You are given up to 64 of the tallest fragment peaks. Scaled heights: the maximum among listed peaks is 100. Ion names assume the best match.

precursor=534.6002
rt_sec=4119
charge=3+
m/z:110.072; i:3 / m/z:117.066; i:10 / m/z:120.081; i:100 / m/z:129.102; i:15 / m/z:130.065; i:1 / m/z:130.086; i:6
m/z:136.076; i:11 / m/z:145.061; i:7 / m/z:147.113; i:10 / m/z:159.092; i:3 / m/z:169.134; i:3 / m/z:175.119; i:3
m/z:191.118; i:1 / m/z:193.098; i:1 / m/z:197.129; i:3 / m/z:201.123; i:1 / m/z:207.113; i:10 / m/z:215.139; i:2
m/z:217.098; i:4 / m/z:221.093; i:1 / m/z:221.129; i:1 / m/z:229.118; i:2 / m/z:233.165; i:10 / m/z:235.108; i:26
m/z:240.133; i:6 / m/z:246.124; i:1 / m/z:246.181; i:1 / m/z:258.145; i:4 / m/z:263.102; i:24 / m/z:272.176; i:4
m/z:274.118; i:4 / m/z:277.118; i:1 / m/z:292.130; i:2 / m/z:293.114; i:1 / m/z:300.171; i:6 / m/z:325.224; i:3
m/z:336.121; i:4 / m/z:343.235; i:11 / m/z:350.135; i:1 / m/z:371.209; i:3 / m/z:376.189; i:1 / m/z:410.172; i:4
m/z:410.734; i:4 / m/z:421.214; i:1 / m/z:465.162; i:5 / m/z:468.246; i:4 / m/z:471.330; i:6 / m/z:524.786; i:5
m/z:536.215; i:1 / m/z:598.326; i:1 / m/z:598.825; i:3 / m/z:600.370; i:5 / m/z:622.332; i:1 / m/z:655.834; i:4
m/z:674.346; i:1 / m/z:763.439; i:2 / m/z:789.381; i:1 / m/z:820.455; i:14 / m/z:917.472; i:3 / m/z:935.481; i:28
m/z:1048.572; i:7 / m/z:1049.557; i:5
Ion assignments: 147.113 [y1+], 246.181 [y2+], 343.235 [y3+], 471.330 [y4+], 600.370 [y5+], 763.439 [y6+], 820.455 [y7+], 410.734 [y7++], 935.481 [y8+], 468.246 [y8++], 1048.572 [y9+], 524.786 [y9++], 598.326 [y10++], 655.834 [y11++], 145.061 [b2+], 292.130 [b3+], 129.102 [y1-H2O+], 130.086 [y1-NH3+], 325.224 [y3-H2O+], 917.472 [y8-H2O+], 274.118 [b3-H2O+], 536.215 [b5-H2O+], 117.066 [a2+], 169.134 [internal PV-CO], 193.098 [internal GY-CO], 197.129 [internal PV], 201.123 [internal ID-CO], 207.113 [internal SF-CO], 217.098 [internal SF-H2O], 221.093 [internal GY], 229.118 [internal ID], 235.108 [internal SF], 240.133 [internal EK-H2O], 258.145 [internal EK], 263.102 [internal FD], 293.114 [internal YE], 336.121 [internal DGY], 350.135 [internal SFD], 376.189 [internal DFI], 410.172 [internal FDF], 465.162 [internal DGYE], 120.081 [imm F], 136.076 [imm Y]
Peptide matches: {"GSFDFIDGYEKPVK": "99%"}
PTMs: none
Chemical formula: C75H108N16O23
Theoretical neutral mass: 1600.7773 Da
Explained intensity: 88%
Bonds covered: 12 of 13
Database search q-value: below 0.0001
Residues the ladder does not order: G1-S2

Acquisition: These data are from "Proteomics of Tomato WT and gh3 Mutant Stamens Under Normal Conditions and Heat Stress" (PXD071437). Organism of origin: Solanum lycopersicum. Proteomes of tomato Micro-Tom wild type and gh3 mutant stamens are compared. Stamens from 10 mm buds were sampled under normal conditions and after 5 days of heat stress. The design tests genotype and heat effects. Recorded for this sample: strain: Micro-Tom; material: stamens from 10 mm floral buds. The protease used was trypsin. Acquisition instrument: Q Exactive.